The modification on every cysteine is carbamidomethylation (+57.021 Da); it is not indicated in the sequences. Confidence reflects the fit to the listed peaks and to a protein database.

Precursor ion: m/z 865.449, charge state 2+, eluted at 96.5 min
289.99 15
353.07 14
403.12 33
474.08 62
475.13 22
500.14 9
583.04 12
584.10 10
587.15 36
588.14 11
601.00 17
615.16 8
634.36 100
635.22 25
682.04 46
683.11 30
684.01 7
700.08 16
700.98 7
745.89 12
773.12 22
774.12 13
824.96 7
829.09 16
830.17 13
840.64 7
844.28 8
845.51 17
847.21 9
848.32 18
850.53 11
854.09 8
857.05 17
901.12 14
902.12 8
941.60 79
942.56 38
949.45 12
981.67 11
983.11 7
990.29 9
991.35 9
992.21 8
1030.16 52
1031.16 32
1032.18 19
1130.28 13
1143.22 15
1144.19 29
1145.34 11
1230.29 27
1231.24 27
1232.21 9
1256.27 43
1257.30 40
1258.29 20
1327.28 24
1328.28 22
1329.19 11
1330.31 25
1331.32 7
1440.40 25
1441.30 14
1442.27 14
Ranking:
* (pyro)-QQLFTVEQWLALDR	very strong
Monoisotopic mass: 1728.8835 Da; Backbone bonds with an ion: 11 of 13; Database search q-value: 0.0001; Precursor neutral mass: 1728.883 Da
Fragment matches:
289.99 15 y2
353.07 14 b3
403.12 33 y3
474.08 62 y4
475.13 22 y4 M+1
500.14 9 b4
583.04 12 b5-H2O
584.10 10 n/a
587.15 36 y5
588.14 11 y5 M+1
601.00 17 b5
615.16 8 n/a
634.36 100 n/a
635.22 25 n/a
682.04 46 b6-H2O
683.11 30 n/a
684.01 7 n/a
700.08 16 b6
700.98 7 b6 M+1
745.89 12 y12++
773.12 22 y6
774.12 13 y6 M+1
824.96 7 n/a
829.09 16 b7
830.17 13 n/a
840.64 7 n/a
844.28 8 n/a
845.51 17 n/a
847.21 9 n/a
848.32 18 n/a
850.53 11 n/a
854.09 8 n/a
857.05 17 n/a
901.12 14 y7
902.12 8 y7 M+1
941.60 79 n/a
942.56 38 n/a
949.45 12 n/a
981.67 11 n/a
983.11 7 n/a
990.29 9 n/a
991.35 9 n/a
992.21 8 n/a
1030.16 52 y8
1031.16 32 y8 M+1
1032.18 19 n/a
1130.28 13 n/a
1143.22 15 b9
1144.19 29 n/a
1145.34 11 n/a
1230.29 27 y10
1231.24 27 n/a
1232.21 9 n/a
1256.27 43 b10
1257.30 40 b10 M+1
1258.29 20 n/a
1327.28 24 b11
1328.28 22 b11 M+1
1329.19 11 n/a
1330.31 25 n/a
1331.32 7 n/a
1440.40 25 b12
1441.30 14 b12 M+1
1442.27 14 n/a

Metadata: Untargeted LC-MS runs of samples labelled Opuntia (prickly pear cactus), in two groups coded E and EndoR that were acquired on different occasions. enzyme=trypsin. Fragmentation | CID. Expect fragment mass errors of up to 0.5 m/z.